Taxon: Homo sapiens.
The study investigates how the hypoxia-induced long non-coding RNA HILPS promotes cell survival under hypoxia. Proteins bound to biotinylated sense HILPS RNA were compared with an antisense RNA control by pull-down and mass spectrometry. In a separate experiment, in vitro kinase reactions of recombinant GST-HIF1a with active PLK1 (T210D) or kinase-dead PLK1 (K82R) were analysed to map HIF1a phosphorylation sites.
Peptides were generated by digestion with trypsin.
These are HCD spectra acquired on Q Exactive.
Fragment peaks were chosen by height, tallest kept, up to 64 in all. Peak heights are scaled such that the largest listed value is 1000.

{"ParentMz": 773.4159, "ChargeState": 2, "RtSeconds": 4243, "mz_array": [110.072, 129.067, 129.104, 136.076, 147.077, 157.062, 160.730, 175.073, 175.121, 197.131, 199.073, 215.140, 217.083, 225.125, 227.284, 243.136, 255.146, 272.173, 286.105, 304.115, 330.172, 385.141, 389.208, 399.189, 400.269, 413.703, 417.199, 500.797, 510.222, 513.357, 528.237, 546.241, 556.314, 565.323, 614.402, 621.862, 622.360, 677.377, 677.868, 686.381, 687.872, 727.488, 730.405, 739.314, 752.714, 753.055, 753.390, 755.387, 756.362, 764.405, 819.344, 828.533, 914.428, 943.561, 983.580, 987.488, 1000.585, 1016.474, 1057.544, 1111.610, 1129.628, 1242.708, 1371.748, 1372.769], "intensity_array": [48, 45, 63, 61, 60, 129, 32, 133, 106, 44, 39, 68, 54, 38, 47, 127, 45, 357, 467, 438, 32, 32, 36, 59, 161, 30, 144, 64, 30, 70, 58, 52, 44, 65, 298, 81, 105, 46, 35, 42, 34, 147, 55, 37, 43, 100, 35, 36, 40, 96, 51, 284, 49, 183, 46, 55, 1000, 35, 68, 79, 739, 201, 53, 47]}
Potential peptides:
- SSELEGDTITLKPR [0.99]
Modifications: none; Chemical formula: C65H112N18O25; Monoisotopic mass: 1544.8046 Da; Precursor error: +8.2 ppm; Intensity explained: 86%; Cleavages seen: 12 of 13; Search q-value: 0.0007; Protein match: Serine/threonine-protein kinase MARK2 (MARK2, Q7KZI7); Protein positions: 365-378; Taxon: Homo sapiens; Measured neutral mass: 1544.817 Da
Assigned peaks: {"a2": 147.08, "b2-H2O": 157.06, "b2": 175.07, "y1": 175.12, "TI-H2O internal": 197.13, "SE-H2O internal": 199.07, "TI internal": 215.14, "SE internal": 217.08, "EL-H2O internal": 225.13, "EL internal": 243.14, "y2-NH3": 255.15, "y2": 272.17, "b3-H2O": 286.11, "b3": 304.12, "a4": 389.21, "b4-H2O": 399.19, "y3": 400.27, "b4": 417.20, "y9++": 500.80, "y4": 513.36, "b5-H2O": 528.24, "b5": 546.24, "y10-H2O++": 556.31, "y10++": 565.32, "y5": 614.40, "y11++": 621.86, "y11++ iso1": 622.36, "y12-H2O++": 677.38, "y12-NH3++": 677.87, "y12++": 686.38, "y6": 727.49, "p-H2O++": 764.41, "b8": 819.34, "y7": 828.53, "b9-H2O": 914.43, "y8": 943.56, "y9": 1000.59, "y10-H2O": 1111.61, "y10": 1129.63, "y11": 1242.71, "y12": 1371.75}